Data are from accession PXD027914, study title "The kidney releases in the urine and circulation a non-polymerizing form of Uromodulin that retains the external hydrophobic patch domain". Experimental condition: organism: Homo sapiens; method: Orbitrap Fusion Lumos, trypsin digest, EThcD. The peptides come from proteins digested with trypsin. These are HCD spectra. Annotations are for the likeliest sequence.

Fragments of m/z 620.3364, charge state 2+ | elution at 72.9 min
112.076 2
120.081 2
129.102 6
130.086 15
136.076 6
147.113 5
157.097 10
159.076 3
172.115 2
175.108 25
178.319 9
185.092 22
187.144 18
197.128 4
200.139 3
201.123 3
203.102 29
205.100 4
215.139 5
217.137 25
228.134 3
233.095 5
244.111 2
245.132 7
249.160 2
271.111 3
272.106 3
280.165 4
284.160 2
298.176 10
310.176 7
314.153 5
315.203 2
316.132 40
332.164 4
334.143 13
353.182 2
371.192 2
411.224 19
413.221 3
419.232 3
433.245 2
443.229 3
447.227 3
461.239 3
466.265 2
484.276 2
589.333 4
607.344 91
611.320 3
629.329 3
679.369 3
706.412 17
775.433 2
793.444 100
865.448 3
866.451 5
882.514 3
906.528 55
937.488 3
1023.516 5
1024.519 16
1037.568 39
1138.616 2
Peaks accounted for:
147.113: y1 +K
310.176: y2 +Y
411.224: y3 +T
607.344: y5 +PV
706.412: y6 +V
793.444: y7 +S
906.528: y8 +I
1037.568: y9 +M
1138.616: y10 +T
203.102: b2 +TT
334.143: b3 +M
447.227: b4 +I
129.102: y1-H2O
130.086: y1-NH3
589.333: y5-H2O
775.433: y7-H2O
185.092: b2-H2O
316.132: b3-H2O
175.108: a2
419.232: a4
197.128: internal VP
201.123: internal IS
205.100: internal TM-CO
217.137: internal MI-CO
233.095: internal TM
245.132: internal MI
280.165: internal PVT-H2O
284.160: internal SVP
298.176: internal PVT
314.153: internal MIS-H2O
332.164: internal MIS
461.239: internal PVTY
136.076: Y immonium
Potential peptides: {"TTMISVPVTYK": "99%"}
Monoisotopic mass: 1238.6581 Da | Precursor mass error: +0.2 ppm | Share of listed intensity explained: 81% | Cleavages seen: 9 of 10 | Residues the ladder does not order: P7-V8